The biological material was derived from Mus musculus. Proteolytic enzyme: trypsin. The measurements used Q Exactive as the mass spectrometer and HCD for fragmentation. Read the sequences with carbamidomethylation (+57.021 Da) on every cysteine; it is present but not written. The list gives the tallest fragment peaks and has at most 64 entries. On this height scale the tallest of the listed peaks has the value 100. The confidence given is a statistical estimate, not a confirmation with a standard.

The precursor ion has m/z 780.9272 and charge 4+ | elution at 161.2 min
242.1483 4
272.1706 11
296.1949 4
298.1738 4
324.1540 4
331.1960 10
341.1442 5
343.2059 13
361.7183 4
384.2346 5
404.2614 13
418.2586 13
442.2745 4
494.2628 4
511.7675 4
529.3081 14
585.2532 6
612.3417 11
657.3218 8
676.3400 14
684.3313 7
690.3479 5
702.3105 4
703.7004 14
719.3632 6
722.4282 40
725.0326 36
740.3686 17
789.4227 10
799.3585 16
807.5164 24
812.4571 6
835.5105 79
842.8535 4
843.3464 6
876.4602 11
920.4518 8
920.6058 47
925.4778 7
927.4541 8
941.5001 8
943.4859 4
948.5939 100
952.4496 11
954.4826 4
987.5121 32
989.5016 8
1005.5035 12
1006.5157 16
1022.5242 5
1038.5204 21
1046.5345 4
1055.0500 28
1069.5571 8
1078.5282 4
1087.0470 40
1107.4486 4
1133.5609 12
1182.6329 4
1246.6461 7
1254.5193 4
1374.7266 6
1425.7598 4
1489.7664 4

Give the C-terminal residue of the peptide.
Arginine, written R.

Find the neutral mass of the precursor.
3119.680 Da; that is (m/z − 1.00728) times 4.

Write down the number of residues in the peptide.
28 residues long.

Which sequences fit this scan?
INRPALGILPPENFVDKLQESLM[Oxidation]SVAPR (99%)

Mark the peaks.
[(242.1483, "internal-LQ"), (272.1706, "y2"), (324.1540, "internal-PPE"), (341.1442, "internal-PEN"), (343.2059, "y3"), (361.7183, "b7^2"), (384.2346, "b3"), (418.2586, "b8^2"), (442.2745, "y4"), (529.3081, "y5"), (612.3417, "y6-CH4SO"), (676.3400, "y6"), (684.3313, "internal-PPENFV"), (702.3105, "internal-PENFVD"), (722.4282, "b7"), (725.0326, "y19^3"), (789.4227, "y7"), (807.5164, "a8"), (812.4571, "y8-CH4SO"), (835.5105, "b8"), (876.4602, "y8"), (920.6058, "a9"), (925.4778, "y16^2"), (941.5001, "y9-CH4SO"), (948.5939, "b9"), (1005.5035, "y9"), (1006.5157, "y18-CH4SO^2"), (1038.5204, "y18^2"), (1055.0500, "y19-CH4SO^2"), (1069.5571, "y10-CH4SO"), (1078.5282, "y19-NH3^2"), (1087.0470, "y19^2"), (1133.5609, "y10"), (1246.6461, "y11"), (1374.7266, "y12"), (1425.7598, "y13-CH4SO"), (1489.7664, "y13")]

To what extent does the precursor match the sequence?
By calculation the m/z is 780.9273, which means an error of -0.1 ppm.

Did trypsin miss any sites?
missed=1; after K17.